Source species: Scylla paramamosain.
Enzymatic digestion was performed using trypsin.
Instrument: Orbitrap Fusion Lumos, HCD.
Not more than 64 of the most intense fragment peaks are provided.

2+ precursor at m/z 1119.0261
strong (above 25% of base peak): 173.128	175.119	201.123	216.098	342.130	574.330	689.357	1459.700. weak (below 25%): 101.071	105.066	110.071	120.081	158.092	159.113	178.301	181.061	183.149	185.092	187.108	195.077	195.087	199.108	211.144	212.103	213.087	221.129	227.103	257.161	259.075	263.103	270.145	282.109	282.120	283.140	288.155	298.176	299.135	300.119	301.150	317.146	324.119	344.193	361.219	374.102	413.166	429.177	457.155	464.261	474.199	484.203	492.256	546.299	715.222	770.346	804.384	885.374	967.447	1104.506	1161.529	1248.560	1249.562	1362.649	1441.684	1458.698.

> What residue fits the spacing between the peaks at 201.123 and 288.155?
The observed gap, 87.032, agrees with the residue mass of serine (S), 87.032.

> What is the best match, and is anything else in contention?
SLSQTFDPLSGHYDDGGVSVR
Posterior probability: 99%

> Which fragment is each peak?
101.071 is immonium Q, 110.071 is immonium H, 120.081 is immonium F, 158.092 is y1-NH3, 159.113 is VS-CO internal, 173.128 is a2, 175.119 is y1, 183.149 is PL-CO internal, 185.092 is DP-CO internal, 187.108 is VS internal, 195.087 is GH internal, 201.123 is b2, 211.144 is PL internal, 213.087 is DP internal, 216.098 is SQ internal, 257.161 is y2-NH3, 263.103 is FD internal, 270.145 is b3-H2O, 282.120 is SGH internal, 288.155 is b3, 298.176 is PLS internal, 299.135 is SQT-H2O internal, 301.150 is GGVS internal, 317.146 is SQT internal, 344.193 is y3-NH3, 361.219 is y3, 492.256 is PLSGH internal, 574.330 is y6, 689.357 is y7, 804.384 is y8, 967.447 is y9, 1104.506 is y10, 1161.529 is y11, 1248.560 is y12, 1249.562 is y12 iso1, 1458.698 is y14, 1459.700 is y14 iso1

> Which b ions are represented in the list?
b2 and b3.

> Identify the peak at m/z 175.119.
m/z 175.119 is y1: the last residue (R), charge 1+.

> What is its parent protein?
Tyrosinase copper-binding domain-containing protein (O3P69_015327, A0AAW0T520), residues 50 to 70.

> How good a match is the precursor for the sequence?
The m/z calculates to 1119.0271, so the error is -0.9 ppm.